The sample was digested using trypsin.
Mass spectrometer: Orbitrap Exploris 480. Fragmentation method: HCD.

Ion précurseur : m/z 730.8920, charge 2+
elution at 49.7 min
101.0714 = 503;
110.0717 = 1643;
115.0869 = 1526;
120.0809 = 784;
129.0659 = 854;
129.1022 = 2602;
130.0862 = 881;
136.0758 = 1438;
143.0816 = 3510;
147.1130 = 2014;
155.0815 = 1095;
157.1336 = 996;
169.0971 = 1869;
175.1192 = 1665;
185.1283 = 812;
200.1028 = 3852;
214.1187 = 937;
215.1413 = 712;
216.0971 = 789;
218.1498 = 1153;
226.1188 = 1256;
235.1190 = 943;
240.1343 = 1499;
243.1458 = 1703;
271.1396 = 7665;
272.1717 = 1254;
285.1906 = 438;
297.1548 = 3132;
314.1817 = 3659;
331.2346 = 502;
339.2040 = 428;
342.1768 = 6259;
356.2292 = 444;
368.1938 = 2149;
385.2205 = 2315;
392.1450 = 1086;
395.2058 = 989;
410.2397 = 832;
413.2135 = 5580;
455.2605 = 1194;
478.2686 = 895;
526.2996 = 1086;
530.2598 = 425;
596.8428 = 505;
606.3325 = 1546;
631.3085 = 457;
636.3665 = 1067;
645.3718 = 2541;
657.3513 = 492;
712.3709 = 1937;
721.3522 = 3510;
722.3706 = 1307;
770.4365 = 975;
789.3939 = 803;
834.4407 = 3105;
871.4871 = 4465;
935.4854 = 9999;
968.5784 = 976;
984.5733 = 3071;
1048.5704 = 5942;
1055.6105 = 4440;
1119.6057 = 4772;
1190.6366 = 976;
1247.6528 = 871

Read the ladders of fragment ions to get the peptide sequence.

Precursor: m/z 730.8920; charge: 2+; neutral mass: 1459.769 Da.

With water plus a proton (19.018) as the starting point, the y ladder from the C-terminus reads:
y1 147.1130: +128.0952 = K
y2 218.1498: +71.0368 = A
y3 331.2346: +113.0848 = L/I
y4 478.2686: +147.0340 = M(+15.99)
y5 606.3325: +128.0639 = Q
y6 721.3522: +115.0197 = D
y7 834.4407: +113.0885 = L/I
y8 935.4854: +101.0447 = T
y9 1048.5704: +113.0850 = L/I
y10 1119.6057: +71.0353 = A
y11 1190.6366: +71.0309 = A
The last y ion falls 270.14 short of MH+, which corresponds to possibly N + R (order not shown)

The b series is read from the N-terminus and starts from a proton (1.007):
b2 143.0816: +142.0743 = a gap consistent with A + A
b3 214.1187: +71.0371 = A
b4 271.1396: +57.0209 = G
b5 342.1768: +71.0372 = A
b6 413.2135: +71.0367 = A
b7 526.2996: +113.0861 = L/I

The steps fix [gap 142.0743]AGAALTLDQM(ox)LAK, where a mass stands for residues that they leave open. L is written for L/I.

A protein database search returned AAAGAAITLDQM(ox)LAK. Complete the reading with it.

142.0743 Da is AA, whose residues add up to 142.074.
Calculated mass 1459.770 Da; observed 1459.769 Da.

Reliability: 0.90
Competing matches: AAAGAAITLDQLM(ox)AK (confidence 0.05)
What each peak is (first sequence): 147.1130 y1 | 218.1498 y2 | 331.2346 y3 | 478.2686 y4 | 606.3325 y5 | 721.3522 y6 | 834.4407 y7 | 935.4854 y8 | 1048.5704 y9 | 1119.6057 y10 | 1190.6366 y11 | 143.0816 b2 | 214.1187 b3 | 271.1396 b4 | 342.1768 b5 | 413.2135 b6 | 526.2996 b7 | 129.1022 y1-H2O | 130.0862 y1-NH3 | 657.3513 y6-CH4SO | 770.4365 y7-CH4SO | 871.4871 y8-CH4SO | 984.5733 y9-CH4SO | 1055.6105 y10-CH4SO | 395.2058 b6-H2O | 115.0869 a2 | 243.1458 a4 | 314.1817 a5 | 385.2205 a6 | 129.0659 AG internal | 157.1336 AI-CO internal | 185.1283 AI internal | 200.1028 AAG internal | 101.0714 immonium Q